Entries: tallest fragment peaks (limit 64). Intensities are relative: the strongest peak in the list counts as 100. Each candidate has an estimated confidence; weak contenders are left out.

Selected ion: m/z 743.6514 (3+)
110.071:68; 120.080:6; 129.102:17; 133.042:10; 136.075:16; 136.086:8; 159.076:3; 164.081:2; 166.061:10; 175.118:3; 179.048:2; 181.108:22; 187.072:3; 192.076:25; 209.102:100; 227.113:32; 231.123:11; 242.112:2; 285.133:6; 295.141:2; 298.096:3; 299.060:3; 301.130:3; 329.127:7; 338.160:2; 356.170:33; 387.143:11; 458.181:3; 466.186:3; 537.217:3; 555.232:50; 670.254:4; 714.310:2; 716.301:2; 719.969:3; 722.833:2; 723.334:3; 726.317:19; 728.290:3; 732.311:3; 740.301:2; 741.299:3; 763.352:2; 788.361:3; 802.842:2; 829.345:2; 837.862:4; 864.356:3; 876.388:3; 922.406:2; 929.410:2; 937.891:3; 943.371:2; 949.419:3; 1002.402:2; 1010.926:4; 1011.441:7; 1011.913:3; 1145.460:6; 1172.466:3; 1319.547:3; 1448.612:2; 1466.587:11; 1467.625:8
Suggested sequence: AHFFTQGSAHSDTTADPAC(cam)HA
Conf.: near certain, 99%
Matched intensity: 67%
From protein: Arylsulfatase A (ARSA, P15289)
Location: 396-416
Species: Homo sapiens
Order taken from the database: F4-S8, A9-H10, S11-T14, H20-A21
Peak annotations:
  227.113 y2 +HA
  387.143 y3 +C(cam)
  458.181 y4 +A
  555.232 y5 +P
  670.254 y6 +D
  741.299 y7 +A
  1145.460 y11
  1010.926 y19++
  719.969 y20+++ +H
  209.102 b2 +AH
  356.170 b3 +F
  876.388 b8
  837.862 b16++
  740.301 y15-H2O++
  1002.402 y19-NH3++
  338.160 b3-H2O
  929.410 b9-H2O
  829.345 b16-NH3++
  181.108 a2
  159.076 internal SA
  187.072 internal AD
  285.133 internal HF
  295.141 internal FF
  298.096 internal C(cam)H
  329.127 internal PAC(cam)
  466.186 internal PAC(cam)H
  110.071 imm H
  120.080 imm F
  133.042 imm C(cam)

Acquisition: organism=Homo sapiens. Experimental condition: material: urine; clinical group: healthy; extract: protein fraction (ultrafiltration retentate, digested); fraction: fraction 7-9; method: LC-MS/MS, Q Exactive. Peptides were fragmented with HCD.